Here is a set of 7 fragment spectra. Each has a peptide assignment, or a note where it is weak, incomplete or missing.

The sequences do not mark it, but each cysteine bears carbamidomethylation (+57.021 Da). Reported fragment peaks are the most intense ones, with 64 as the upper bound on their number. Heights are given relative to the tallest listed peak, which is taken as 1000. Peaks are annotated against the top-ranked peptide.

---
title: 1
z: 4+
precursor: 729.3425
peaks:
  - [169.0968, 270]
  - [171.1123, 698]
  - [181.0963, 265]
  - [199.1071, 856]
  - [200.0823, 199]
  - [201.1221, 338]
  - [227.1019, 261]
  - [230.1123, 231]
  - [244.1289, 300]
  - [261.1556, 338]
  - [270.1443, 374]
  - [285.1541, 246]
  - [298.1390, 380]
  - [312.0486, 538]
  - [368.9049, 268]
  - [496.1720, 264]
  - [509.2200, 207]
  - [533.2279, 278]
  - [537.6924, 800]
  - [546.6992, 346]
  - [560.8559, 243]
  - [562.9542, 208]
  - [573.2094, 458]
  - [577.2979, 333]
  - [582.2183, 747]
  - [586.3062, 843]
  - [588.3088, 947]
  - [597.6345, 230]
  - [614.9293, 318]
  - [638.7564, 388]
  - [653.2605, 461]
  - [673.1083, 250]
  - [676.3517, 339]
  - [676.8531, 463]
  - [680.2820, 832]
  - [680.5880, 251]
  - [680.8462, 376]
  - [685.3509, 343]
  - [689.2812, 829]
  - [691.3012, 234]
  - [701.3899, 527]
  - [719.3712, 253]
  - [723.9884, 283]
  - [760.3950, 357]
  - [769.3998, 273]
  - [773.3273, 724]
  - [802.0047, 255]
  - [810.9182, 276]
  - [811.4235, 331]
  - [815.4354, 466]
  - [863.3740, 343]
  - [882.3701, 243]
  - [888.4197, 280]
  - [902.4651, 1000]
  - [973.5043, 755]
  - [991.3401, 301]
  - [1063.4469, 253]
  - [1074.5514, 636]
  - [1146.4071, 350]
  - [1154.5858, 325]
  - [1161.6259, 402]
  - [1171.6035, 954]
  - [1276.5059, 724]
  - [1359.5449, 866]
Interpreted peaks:
mz,ion
169.0968,int(PA)
171.1123,int(TP-CO)
181.0963,int(TP-H2O)
199.1071,int(TP)
244.1289,y2-NH3
261.1556,y2
270.1443,int(TPA)
496.1720,b8++
509.2200,b4
533.2279,b10-H3PO4++
537.6924,b9-H2O++
546.6992,b9++
573.2094,b10-H2O++
577.2979,y11-H2O++
582.2183,b10++
586.3062,y11++
588.3088,y5
638.7564,b11++
676.3517,y13-H2O++
676.8531,y13-H2O++ iso1
680.2820,b12-H2O++
685.3509,y13++
689.2812,b12++
701.3899,y6
760.3950,y15-H2O++
769.3998,y15++
773.3273,b14++
810.9182,y16-H2O++
811.4235,y16-H2O++ iso1
815.4354,y7
863.3740,b16-H2O++
902.4651,y8
973.5043,y9
991.3401,b8
1074.5514,y10
1146.4071,b10-NH3
1154.5858,y11-NH3
1171.6035,y11
1276.5059,b11
1359.5449,b12-H2O
Proposed sequence: FSHHS[Phospho]NSNTAITPAPTPTASNINNVNK (possible); else FSHHSNS[Phospho]NTAITPAPTPTASNINNVNK (unlikely); else FS[Phospho]HHSNSNTAITPAPTPTASNINNVNK (unlikely)
Too few site-determining ions to place the modification firmly.

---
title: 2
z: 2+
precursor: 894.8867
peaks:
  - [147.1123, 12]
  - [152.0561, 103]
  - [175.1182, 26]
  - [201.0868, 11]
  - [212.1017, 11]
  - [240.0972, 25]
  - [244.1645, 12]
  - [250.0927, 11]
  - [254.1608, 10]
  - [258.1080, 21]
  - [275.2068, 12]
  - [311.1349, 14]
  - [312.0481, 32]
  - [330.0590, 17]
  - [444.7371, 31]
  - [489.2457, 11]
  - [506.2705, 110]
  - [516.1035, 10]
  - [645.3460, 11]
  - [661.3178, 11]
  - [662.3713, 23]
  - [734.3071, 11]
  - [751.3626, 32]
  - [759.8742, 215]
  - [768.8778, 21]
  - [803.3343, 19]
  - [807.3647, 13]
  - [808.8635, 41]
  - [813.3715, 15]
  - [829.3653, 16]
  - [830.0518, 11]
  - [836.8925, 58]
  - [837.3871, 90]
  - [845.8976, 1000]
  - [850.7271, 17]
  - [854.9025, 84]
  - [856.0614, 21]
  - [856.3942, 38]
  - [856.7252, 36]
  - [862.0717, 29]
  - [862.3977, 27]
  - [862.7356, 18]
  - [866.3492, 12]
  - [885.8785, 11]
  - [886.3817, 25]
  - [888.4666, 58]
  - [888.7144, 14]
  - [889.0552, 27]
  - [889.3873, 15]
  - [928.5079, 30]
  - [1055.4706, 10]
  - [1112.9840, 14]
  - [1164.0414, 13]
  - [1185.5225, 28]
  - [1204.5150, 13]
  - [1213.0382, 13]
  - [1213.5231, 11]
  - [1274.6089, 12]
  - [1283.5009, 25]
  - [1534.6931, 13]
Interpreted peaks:
mz,ion
175.1182,y1
254.1608,int(RP)
444.7371,y7++
489.2457,y4-NH3
506.2705,y4
645.3460,y5-NH3
662.3713,y5
734.3071,b7
759.8742,y13-H3PO4++
803.3343,b8-H3PO4
808.8635,y13++
845.8976,precursor-H3PO4++
885.8785,precursor-H2O++
888.4666,y7
1055.4706,y8
1185.5225,b11-H3PO4
1283.5009,b11
Proposed sequence: GDYGNNIS[Phospho]PERPSFR (confident)
Mass error: -2.2 ppm; Matched intensity: 61%

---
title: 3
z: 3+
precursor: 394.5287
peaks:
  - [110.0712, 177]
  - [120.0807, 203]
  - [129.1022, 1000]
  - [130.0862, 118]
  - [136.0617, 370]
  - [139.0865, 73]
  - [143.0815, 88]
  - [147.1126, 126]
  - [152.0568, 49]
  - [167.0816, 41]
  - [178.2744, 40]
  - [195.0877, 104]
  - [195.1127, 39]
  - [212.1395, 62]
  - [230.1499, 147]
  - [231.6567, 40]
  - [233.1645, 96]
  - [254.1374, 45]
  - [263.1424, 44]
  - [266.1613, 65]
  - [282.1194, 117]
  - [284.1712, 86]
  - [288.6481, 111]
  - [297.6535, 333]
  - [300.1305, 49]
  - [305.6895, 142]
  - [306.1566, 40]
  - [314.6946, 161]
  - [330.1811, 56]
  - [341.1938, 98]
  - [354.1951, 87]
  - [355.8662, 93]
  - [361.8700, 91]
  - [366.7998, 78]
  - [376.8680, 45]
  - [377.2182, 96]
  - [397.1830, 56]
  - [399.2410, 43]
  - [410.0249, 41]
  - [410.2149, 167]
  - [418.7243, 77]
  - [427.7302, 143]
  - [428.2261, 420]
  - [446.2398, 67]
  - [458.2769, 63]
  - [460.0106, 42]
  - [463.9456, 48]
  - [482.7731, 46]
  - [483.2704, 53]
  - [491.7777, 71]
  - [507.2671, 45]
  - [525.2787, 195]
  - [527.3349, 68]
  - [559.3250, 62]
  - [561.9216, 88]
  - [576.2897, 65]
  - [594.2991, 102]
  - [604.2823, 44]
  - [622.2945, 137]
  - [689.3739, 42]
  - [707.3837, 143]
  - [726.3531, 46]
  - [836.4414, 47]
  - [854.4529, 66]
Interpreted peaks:
mz,ion
110.0712,imm. H
120.0807,imm. F
129.1022,y1-H2O
130.0862,y1-NH3
147.1126,y1
195.0877,int(GH)
212.1395,b2-H2O
230.1499,b2
254.1374,y5-H2O++
263.1424,y5++
266.1613,y2-H2O
282.1194,int(SGH)
284.1712,y2
297.6535,y6-H3PO4++
341.1938,y3
354.1951,y7-H3PO4++
361.8700,precursor-H3PO4+++
377.2182,b3
410.2149,y4-H2O
427.7302,y8-H3PO4++
428.2261,y4
491.7777,y9-H3PO4++
507.2671,y5-H2O
525.2787,y5
559.3250,b5-H3PO4
594.2991,y6-H3PO4
707.3837,y7-H3PO4
854.4529,y8-H3PO4
Proposed sequence: TKFLS[Phospho]PSGHK (confident)
Mass error: +0.1 ppm; Matched intensity: 62%

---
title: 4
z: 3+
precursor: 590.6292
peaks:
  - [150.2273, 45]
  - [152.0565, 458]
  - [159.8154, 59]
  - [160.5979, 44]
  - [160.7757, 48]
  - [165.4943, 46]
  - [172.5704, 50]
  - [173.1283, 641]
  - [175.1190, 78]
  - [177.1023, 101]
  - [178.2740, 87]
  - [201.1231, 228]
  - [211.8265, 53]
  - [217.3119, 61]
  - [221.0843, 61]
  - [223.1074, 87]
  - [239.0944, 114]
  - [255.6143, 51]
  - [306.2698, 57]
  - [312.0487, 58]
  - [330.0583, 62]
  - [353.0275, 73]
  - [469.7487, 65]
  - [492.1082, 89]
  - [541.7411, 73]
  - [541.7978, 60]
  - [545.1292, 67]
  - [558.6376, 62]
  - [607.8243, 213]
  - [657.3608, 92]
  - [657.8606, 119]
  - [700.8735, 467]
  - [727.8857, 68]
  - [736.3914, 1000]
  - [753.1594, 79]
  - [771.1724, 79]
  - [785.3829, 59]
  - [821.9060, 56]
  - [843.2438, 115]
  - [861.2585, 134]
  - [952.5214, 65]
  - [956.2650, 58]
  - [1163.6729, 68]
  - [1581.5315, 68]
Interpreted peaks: -
Proposed sequence: no reliable match

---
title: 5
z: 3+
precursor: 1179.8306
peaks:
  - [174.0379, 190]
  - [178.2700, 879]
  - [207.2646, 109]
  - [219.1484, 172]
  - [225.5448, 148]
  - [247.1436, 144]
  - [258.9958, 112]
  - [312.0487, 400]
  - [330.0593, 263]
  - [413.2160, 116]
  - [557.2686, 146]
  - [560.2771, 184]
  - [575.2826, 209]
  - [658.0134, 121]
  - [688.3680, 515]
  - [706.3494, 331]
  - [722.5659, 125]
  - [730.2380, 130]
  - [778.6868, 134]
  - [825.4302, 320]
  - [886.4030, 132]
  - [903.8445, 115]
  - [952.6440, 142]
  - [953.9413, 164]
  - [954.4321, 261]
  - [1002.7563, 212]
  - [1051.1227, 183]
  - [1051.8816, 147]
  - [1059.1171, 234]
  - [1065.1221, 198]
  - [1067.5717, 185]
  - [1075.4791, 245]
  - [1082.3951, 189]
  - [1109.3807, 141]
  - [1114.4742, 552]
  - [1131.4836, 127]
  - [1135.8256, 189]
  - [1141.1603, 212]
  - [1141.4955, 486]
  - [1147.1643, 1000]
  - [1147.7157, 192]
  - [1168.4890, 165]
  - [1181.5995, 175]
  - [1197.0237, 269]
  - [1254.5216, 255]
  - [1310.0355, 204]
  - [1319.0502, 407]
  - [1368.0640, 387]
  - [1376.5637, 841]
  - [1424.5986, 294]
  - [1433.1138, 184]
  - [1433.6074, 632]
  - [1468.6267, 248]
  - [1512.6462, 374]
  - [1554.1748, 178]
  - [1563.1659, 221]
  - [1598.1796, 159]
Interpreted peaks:
mz,ion
219.1484,a2
247.1436,b2
413.2160,y6++
560.2771,y4
575.2826,b6-H3PO4
688.3680,y5
706.3494,y11++
825.4302,y6
953.9413,y15++
954.4321,y15++ iso1
1075.4791,y17++
1131.4836,y18-NH3++
1147.1643,precursor-H3PO4+++
1181.5995,y9
1197.0237,y19++
1254.5216,y20++
1310.0355,y21-H2O++
1319.0502,y21++
1368.0640,y22-NH3++
1376.5637,y22++
1424.5986,y23-NH3++
1433.1138,y23++
1468.6267,y24++
Proposed sequence: VFS[Phospho]TSAIDEDNENEHQDDTEDQIHKEQQR (possible); else VFSTS[Phospho]AIDEDNENEHQDDTEDQIHKEQQR (unlikely); else VFST[Phospho]SAIDEDNENEHQDDTEDQIHKEQQR (unlikely)
Too few site-determining ions to place the modification firmly.

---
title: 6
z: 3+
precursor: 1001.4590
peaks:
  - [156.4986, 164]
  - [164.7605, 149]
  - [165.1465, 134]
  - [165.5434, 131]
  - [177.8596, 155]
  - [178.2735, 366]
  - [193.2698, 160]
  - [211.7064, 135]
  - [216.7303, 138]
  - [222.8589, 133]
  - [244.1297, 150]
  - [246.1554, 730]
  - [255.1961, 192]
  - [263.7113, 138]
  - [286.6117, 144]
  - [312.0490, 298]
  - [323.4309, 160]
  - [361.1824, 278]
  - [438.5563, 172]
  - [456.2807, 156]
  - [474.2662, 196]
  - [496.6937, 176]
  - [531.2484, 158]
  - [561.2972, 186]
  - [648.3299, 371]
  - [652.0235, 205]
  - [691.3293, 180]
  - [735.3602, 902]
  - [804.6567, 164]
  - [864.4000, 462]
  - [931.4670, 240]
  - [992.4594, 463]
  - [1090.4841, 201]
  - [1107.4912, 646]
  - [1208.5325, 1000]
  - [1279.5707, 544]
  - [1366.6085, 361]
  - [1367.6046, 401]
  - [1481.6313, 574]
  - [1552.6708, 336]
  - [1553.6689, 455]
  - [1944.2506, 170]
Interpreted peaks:
mz,ion
246.1554,y2
361.1824,y3
474.2662,y4
561.2972,y5
648.3299,y6
864.4000,y8
931.4670,b8-H2O
992.4594,y9
1107.4912,y10
1208.5325,y11
1279.5707,y12
1366.6085,y13
1367.6046,y13 iso1
1481.6313,y14
1552.6708,y15
1553.6689,y15 iso1
Proposed sequence: QLKTS[Phospho]PLTGATNSAADSATDQESSSLDAR (likely); else QLKT[Phospho]SPLTGATNSAADSATDQESSSLDAR (unlikely)
Too few site-determining ions to place the modification firmly.

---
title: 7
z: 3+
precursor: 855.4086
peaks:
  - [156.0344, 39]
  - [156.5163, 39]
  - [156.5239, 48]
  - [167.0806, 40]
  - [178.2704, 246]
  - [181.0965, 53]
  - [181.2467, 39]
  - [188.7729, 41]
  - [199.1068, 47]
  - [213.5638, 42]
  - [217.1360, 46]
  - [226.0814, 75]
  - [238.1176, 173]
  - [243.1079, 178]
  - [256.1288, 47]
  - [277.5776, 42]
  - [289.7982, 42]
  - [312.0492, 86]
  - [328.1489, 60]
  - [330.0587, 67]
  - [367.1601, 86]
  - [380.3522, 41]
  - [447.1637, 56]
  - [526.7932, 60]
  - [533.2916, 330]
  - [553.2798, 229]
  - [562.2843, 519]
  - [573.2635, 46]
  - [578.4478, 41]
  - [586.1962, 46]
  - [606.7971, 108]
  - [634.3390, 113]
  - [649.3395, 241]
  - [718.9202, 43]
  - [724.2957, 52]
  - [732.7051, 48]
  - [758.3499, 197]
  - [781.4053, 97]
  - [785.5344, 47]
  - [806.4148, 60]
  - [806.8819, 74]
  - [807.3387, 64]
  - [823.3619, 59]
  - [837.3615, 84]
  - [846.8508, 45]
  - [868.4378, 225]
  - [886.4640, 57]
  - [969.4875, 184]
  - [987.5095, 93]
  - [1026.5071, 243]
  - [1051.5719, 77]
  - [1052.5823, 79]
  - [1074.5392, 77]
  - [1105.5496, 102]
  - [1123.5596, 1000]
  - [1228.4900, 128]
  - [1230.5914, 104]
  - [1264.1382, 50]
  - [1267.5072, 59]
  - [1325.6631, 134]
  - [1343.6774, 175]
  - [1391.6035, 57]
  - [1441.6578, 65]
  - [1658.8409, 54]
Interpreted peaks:
mz,ion
181.0965,int(TP-H2O)
199.1068,int(TP)
226.0814,b2-NH3
238.1176,int(PGT-H2O)
243.1079,b2
256.1288,int(PGT)
533.2916,y5
553.2798,y11-H2O++
562.2843,y11++
634.3390,y6
781.4053,y7
868.4378,y8
886.4640,b8
969.4875,y9
987.5095,b9
1026.5071,y10
1074.5392,b10
1105.5496,y11-H2O
1123.5596,y11
1230.5914,b12-H3PO4
1343.6774,b13-H3PO4
1441.6578,b13
Proposed sequence: NQSVKESLTSS[Phospho]SLPGTSFTPTSTK (likely); else NQSVKESLTSSS[Phospho]LPGTSFTPTSTK (unlikely); else NQSVKESLTS[Phospho]SSLPGTSFTPTSTK (unlikely)
Too few site-determining ions to place the modification firmly.

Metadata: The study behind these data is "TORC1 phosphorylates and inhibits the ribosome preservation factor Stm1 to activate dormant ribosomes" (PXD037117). Species listed for the study: Saccharomyces cerevisiae and Homo sapiens. Instrument for these spectra: Orbitrap Fusion Lumos.